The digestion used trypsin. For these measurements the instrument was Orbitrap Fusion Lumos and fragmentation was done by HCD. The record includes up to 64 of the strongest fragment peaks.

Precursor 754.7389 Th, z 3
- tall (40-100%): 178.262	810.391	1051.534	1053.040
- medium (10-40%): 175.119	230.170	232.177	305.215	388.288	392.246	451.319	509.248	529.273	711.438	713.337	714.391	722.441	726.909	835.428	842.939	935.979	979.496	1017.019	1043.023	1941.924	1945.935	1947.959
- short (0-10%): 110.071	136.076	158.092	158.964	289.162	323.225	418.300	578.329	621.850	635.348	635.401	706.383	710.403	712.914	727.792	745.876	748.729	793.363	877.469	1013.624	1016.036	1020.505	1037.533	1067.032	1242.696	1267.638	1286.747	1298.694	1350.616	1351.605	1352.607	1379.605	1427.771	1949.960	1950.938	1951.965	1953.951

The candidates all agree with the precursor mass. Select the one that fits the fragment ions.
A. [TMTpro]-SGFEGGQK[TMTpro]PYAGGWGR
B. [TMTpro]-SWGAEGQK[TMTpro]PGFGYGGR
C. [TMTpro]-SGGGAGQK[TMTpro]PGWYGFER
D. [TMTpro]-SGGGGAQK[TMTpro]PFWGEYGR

B ([TMTpro]-SWGAEGQK[TMTpro]PGFGYGGR).

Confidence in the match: 0.99
Peak labels:
| m/z | ion |
|---|---|
| 136.076 | imm Y |
| 158.092 | y1-NH3 |
| 175.119 | y1 |
| 289.162 | y3 |
| 305.215 | tag ion |
| 392.246 | b1 |
| 509.248 | y5 |
| 578.329 | b2 |
| 621.850 | y9^2+ |
| 635.348 | b3 |
| 706.383 | b4 |
| 713.337 | y7 |
| 714.391 | y11^2+ |
| 726.909 | b8^2+ |
| 748.729 | prec-H2O^3+ |
| 793.363 | y8-NH3 |
| 810.391 | y8 |
| 835.428 | b5 |
| 842.939 | y14^2+ |
| 935.979 | y15^2+ |
| 1016.036 | b14^2+ |
| 1020.505 | b7 |
| 1242.696 | y9 |
| 1427.771 | y11 |